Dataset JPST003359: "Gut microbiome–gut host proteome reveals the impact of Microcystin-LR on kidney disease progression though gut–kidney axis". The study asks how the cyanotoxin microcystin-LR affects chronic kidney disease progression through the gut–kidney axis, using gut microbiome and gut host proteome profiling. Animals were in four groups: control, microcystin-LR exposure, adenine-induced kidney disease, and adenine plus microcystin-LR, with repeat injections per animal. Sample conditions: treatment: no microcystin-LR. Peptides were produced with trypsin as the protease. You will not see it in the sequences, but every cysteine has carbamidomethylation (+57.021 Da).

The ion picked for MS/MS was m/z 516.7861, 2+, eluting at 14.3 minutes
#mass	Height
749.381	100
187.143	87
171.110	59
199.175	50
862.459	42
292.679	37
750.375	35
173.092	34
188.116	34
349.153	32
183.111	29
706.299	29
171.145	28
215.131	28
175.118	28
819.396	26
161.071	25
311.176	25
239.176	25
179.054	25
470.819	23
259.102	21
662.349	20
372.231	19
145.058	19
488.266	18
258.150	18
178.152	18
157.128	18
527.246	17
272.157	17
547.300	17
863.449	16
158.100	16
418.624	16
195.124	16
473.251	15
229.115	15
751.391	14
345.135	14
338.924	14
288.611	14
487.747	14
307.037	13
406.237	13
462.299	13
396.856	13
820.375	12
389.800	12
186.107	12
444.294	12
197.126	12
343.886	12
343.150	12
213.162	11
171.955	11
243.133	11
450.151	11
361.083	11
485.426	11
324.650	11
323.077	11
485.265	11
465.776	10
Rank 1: VALSEKETR
Confidence: strong
Alternatives: nothing close
Mods: none | Theoretical neutral mass: 1031.5611 Da | Error: -3.4 ppm | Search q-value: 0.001 | Order not fixed by the main ion series: V1-A2, E5-T8
Assigned peaks:
m/z 175.118: y1
m/z 662.349: y5
m/z 749.381: y6
m/z 862.459: y7
m/z 171.110: b2
m/z 258.150: y4-H2O²⁺